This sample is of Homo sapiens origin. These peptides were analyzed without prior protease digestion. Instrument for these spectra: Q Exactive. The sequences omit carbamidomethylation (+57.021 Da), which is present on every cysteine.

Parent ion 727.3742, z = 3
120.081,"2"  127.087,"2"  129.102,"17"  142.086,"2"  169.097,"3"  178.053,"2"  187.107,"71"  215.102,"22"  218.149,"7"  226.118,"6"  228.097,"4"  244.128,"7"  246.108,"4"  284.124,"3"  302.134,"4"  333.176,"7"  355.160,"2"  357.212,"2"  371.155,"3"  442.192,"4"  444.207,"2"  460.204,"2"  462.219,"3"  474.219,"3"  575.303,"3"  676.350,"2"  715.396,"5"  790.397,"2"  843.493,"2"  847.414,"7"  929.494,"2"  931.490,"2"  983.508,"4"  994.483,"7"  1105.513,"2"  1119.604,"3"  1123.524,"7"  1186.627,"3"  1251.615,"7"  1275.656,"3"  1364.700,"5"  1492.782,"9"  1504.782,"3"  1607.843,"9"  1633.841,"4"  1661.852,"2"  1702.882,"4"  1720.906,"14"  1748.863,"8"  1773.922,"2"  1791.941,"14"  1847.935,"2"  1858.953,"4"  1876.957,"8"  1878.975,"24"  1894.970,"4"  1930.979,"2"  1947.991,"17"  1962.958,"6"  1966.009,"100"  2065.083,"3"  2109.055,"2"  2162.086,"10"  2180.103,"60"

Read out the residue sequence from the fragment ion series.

The precursor at m/z 727.3742, charge 3+, has a neutral mass of 2179.101 Da.

y series, reading in from the C-terminus, initial value water plus a proton (19.018):
y2 218.149: +199.131 = a mass that would fit A + K
y3 333.176: +115.027 = D
y4 462.219: +129.043 = E
y5 575.303: +113.084 = L/I
y6 676.350: +101.047 = T
y7 790.397: +114.047 = N
y8 847.414: +57.017 = G
y9 994.483: +147.069 = F
y10 1123.524: +129.041 = E
y11 1251.615: +128.091 = K
y12 1364.700: +113.085 = L/I
y 1720.906: +356.206 = a gap of unknown composition
y 1791.941: +71.035 = A
y 1878.975: +87.034 = S
y 1966.009: +87.034 = S
y 2065.083: +99.074 = V
Remainder from the last y ion to MH+: 115.03 = D

b series from the N-terminal end, starting value H+ (1.007):
b2 215.102: +214.095 = a mass that would fit D + V
b3 302.134: +87.032 = S
b5 460.204: +158.070 = a mass that would fit A + S, or G + T
b 929.494: +469.290 = a gap of unknown composition
b 1186.627: +257.133 = a mass that would fit A + W, or E + K, or R + T
b 1847.935: +661.308 = a gap of unknown composition
b 1962.958: +115.023 = D
Mass difference, last b ion to MH+ minus H2O: 199.14 = a mass that would fit A + K

So far the sequence reads DVSSA[356.206 Da]LKEFGNTLED[199.131 Da], with masses in place of the unread parts. Read L as L or I.

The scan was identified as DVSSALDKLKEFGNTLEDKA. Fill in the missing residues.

Gap 356.206 -> LDK (356.206)
Gap 199.131 -> KA (199.132)
Its calculated mass is 2179.101 Da, and the precursor gives 2179.101.

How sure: 99%
Peak assignments: imm. F at 120.081, a(2) at 187.107, b(2) at 215.102, y(2) at 218.149, int. SSA-H2O at 228.097, int. DK at 244.128, int. SSA at 246.108, b(3)-H2O at 284.124, b(3) at 302.134, y(3) at 333.176, int. LDK at 357.212, b(4)-H2O at 371.155, b(5)-H2O at 442.192, y(4)-H2O at 444.207, b(5) at 460.204, y(4) at 462.219, y(5) at 575.303, y(6) at 676.350, y(7) at 790.397, y(8) at 847.414, b(9) at 929.494, y(18)^2+ at 983.508, y(9) at 994.483, y(10)-H2O at 1105.513, y(10) at 1123.524, b(11) at 1186.627, y(11) at 1251.615, y(12) at 1364.700, y(15)-H2O at 1702.882, y(15) at 1720.906, y(16)-H2O at 1773.922, y(16) at 1791.941, b(17) at 1847.935, y(17) at 1878.975, y(18)-H2O at 1947.991, b(18) at 1962.958, y(18) at 1966.009, y(19) at 2065.083, prec at 2180.103